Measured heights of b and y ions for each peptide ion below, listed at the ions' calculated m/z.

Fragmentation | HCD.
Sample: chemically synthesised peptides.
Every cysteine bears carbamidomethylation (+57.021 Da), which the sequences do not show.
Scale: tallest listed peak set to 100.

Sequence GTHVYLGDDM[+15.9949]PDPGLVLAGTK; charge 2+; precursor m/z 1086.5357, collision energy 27
[147.113 4][y(1)] [248.160 4][y(2)] [296.135 47][b(3)] [305.182 20][y(3)] [376.219 16][y(4)] [395.204 68][b(4)] [489.303 24][y(5)] [558.267 44][b(5)]
[588.372 10][y(6)] [671.351 50][b(6)] [728.373 14][b(7)] [842.388 4][b(16)^2] [843.400 13][b(8)] [855.530 100][y(9)] [958.427 16][b(9)] [1007.501 21][y(19)^2]
[1013.483 6][b(20)^2] [1067.609 31][y(11)] [1105.462 22][b(10)] [1214.645 13][y(12)] [1317.542 38][b(12)] [1329.672 14][y(13)] [1444.699 11][y(14)] [1501.720 47][y(15)]
[1584.700 5][b(15)] [1614.804 25][y(16)] [1683.768 11][b(16)] [1777.868 33][y(17)] [1796.852 5][b(17)] [1867.890 6][b(18)] [1876.936 7][y(18)]

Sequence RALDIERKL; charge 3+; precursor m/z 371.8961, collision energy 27
[132.102 5][y(1)] [208.653 7][y(3)^2] [228.146 11][b(2)] [228.632 1][b(4)^2] [260.197 2][y(2)] [273.174 7][y(4)^2] [329.716 51][y(5)^2] [341.230 19][b(3)]
[387.229 3][y(6)^2] [416.298 11][y(3)] [427.746 6][b(7)^2] [456.257 100][b(4)] [491.793 25][b(8)^2] [545.341 42][y(4)] [569.341 5][b(5)] [658.425 6][y(5)]
[698.383 3][b(6)] [773.452 3][y(6)]

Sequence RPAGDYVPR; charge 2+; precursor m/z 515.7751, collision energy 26
[175.119 12][y(1)] [254.161 4][b(2)] [272.172 13][y(2)] [371.240 2][y(3)] [437.725 8][y(8)^2] [497.247 95][b(5)] [534.303 100][y(4)] [660.310 6][b(6)]
[706.352 2][y(6)] [759.378 38][b(7)] [777.389 7][y(7)] [856.431 6][b(8)] [874.442 48][y(8)]

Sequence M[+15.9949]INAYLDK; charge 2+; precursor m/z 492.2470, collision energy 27
[147.113 11][y(1)] [261.127 18][b(2)] [262.140 23][y(2)] [375.170 9][b(3)] [375.224 25][y(3)] [446.207 6][b(4)] [538.287 19][y(4)] [609.324 22][y(5)]
[723.367 100][y(6)] [836.451 19][y(7)]